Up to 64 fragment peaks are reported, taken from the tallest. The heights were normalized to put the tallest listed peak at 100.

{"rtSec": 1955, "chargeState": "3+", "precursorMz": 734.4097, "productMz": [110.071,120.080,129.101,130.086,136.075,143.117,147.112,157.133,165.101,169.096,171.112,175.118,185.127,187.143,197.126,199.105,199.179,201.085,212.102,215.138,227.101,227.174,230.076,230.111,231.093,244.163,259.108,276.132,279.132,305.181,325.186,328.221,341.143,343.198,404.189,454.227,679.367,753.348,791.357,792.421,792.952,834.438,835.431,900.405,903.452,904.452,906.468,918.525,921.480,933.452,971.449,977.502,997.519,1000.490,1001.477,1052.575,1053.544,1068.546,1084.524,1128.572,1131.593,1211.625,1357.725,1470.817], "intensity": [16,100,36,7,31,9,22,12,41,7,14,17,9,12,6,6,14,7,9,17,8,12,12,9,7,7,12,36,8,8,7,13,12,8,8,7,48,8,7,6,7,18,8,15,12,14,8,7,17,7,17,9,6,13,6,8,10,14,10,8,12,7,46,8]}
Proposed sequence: FQQTILLPENVEKDKISAK - fairly high, 90%
Order not shown by the fragments: F1-Q2, T4-L6, P8-V11, E12-I16, S17-A18
Peak labels: 120.080 (imm. F), 129.101 (y1-H2O), 130.086 (y1-NH3), 147.112 (y1), 259.108 (b2-NH3), 276.132 (b2), 305.181 (y3), 325.186 (internal-QTI-H2O), 328.221 (internal-TIL), 341.143 (internal-PEN), 343.198 (internal-QTI), 404.189 (b3), 454.227 (internal-LPEN), 679.367 (y12++), 918.525 (y8), 1052.575 (b9-H2O), 1053.544 (b9-NH3), 1357.725 (y12), 1470.817 (y13)

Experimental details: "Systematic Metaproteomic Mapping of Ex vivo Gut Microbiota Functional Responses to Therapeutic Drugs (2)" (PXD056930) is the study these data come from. The sample: organism: human gut metagenome; material: feces (ex vivo cultured gut microbiota). Enzyme: trypsin. MS2 spectra: HCD, acquired on Orbitrap Exploris 480.